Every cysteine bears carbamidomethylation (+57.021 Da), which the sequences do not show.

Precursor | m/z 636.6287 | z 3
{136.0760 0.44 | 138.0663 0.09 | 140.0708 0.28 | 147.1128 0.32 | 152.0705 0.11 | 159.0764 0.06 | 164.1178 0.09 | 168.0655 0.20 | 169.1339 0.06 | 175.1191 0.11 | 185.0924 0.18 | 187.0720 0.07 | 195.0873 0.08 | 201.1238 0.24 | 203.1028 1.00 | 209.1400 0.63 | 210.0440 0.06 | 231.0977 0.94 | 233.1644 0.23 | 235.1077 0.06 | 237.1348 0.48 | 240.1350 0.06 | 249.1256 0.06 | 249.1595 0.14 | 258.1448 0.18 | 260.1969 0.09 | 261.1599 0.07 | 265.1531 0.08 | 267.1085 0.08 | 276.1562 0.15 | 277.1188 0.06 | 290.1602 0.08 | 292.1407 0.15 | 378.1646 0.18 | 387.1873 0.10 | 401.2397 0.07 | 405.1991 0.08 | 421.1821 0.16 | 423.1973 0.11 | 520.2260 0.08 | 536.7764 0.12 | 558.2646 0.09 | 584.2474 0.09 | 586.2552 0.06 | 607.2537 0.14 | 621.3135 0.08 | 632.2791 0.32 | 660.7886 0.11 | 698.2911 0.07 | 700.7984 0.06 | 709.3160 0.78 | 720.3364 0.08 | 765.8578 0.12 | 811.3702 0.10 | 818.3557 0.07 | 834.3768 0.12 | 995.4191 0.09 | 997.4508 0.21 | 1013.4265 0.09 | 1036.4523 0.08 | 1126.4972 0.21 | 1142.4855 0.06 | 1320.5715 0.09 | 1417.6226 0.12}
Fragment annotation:
136.08 imm Y
147.11 y1
195.09 int. GH
201.12 int. LS
203.10 y3²⁺
231.10 b2
233.16 int. FL-CO
249.13 int. EF-CO
258.14 y2-H2O
261.16 int. FL
267.11 int. HE
276.16 y2
277.12 int. EF
292.14 int. PGH
378.16 b3
387.19 y3-H2O
405.20 y3
421.18 int. PGHE
520.23 y4
584.25 int. PGHEY
586.26 b10-NH3²⁺
607.25 y5
632.28 y10²⁺
660.79 y11²⁺
698.29 int. PGHEYN
700.80 y12-NH3²⁺
709.32 y12²⁺
720.34 y6
765.86 y13²⁺
834.38 y7
997.45 y8
1126.50 y9
1320.57 y11
1417.62 y12
Suggested sequence: TEFLPGHEYNLSDEEK
Probability correct: 99%
Monoisotopic mass: 1906.8585 Da | Mass error: +3.0 ppm | Bond coverage: 14 of 15 | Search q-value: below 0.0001 | Protein match: NADH dehydrogenase [ubiquinone] 1 beta subcomplex subunit 4 (nuo-6, Q23098) | Protein's organism: Caenorhabditis elegans | Observed mass: 1906.864 Da | Stretches of unproven order: T1-E2

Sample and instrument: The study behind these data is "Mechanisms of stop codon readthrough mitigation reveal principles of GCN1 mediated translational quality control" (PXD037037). The study's record names Caenorhabditis elegans and Homo sapiens. Cleavage enzyme: trypsin. Mass spectrometer: Q Exactive HF. Fragmentation method: HCD.